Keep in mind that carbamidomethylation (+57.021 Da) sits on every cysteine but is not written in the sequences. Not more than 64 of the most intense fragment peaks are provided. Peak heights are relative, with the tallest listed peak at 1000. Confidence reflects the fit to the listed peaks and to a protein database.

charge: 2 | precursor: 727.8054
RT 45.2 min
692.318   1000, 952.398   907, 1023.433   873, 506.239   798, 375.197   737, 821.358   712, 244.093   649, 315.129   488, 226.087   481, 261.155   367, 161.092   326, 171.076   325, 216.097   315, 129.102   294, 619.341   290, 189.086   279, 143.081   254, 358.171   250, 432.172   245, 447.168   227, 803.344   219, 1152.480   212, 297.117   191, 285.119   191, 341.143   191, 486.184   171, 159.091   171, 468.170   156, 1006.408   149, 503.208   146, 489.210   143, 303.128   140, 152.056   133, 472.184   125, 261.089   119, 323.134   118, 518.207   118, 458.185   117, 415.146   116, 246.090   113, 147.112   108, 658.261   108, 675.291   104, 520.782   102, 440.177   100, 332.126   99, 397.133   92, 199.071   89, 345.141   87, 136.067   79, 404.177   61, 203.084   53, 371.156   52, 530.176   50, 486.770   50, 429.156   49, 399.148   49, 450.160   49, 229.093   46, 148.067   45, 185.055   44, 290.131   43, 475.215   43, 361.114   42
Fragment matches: 692.318 y5 | 952.398 y7 | 1023.433 y8 | 506.239 y4 | 375.197 y3 | 821.358 y6 | 244.093 int. NE | 315.129 int. NEA | 261.155 y2 | 161.092 a2 | 171.076 b2-18 | 216.097 int. TN | 129.102 y1-18 | 189.086 b2 | 358.171 y3-17 | 432.172 b4 | 447.168 int. MEW | 803.344 y6-18 | 1152.480 y9 | 297.117 int. NEA-18 | 285.119 b3-18 | 486.184 b5-17 | 159.091 W immonium | 1006.408 y8-17 | 503.208 b5 | 489.210 y4-17 | 303.128 b3 | 261.089 int. ME | 518.207 int. AMEW | 415.146 b4-17 | 246.090 int. MN | 147.112 y1 | 675.291 y5-17 | 332.126 int. EAM | 345.141 int. TNE | 404.177 a4 | 203.084 int. AM | 429.156 int. MEW-18 | 229.093 int. NN | 475.215 a5
Rank 1: STNEAMEWMNNK
ID confidence: 99%
Runners-up: none close
Molecular formula: C59H91N17O22S2; Theoretical neutral mass: 1453.5966 Da; Precursor mass error: -0.2 ppm; Explained intensity: 80%; Bonds covered: 10 of 11; Organism: Homo sapiens; Measured neutral mass: 1453.596 Da; Residues whose order the peaks leave open: S1-T2

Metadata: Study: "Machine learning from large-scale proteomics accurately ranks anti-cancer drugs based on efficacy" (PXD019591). Sample source (organism): Homo sapiens. The sample: material: cancer cell line. The digest was prepared with trypsin. Analysis was carried out on Q Exactive Plus.